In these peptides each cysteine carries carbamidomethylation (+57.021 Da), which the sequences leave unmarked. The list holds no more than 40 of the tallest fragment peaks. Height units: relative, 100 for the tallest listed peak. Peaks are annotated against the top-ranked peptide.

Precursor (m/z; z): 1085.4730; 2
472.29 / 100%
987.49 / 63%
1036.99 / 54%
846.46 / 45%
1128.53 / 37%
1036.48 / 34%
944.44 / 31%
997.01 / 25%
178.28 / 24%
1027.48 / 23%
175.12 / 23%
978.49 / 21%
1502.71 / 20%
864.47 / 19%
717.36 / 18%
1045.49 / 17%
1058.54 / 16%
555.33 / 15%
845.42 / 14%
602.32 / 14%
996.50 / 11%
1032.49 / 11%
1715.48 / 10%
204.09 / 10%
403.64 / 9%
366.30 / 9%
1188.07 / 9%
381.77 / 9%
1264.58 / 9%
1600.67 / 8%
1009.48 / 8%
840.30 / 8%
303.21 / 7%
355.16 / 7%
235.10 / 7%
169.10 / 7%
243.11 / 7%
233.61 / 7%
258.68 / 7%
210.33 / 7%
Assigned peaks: none made
Leading candidate: unassigned
Neutral mass: 2168.931 Da

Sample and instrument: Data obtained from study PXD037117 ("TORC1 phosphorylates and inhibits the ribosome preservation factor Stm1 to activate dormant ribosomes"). Species in the dataset: Saccharomyces cerevisiae and Homo sapiens. Recorded for this sample: extract: phosphopeptides (Fe(III)-IMAC enrichment). Instrument | Orbitrap Fusion Lumos.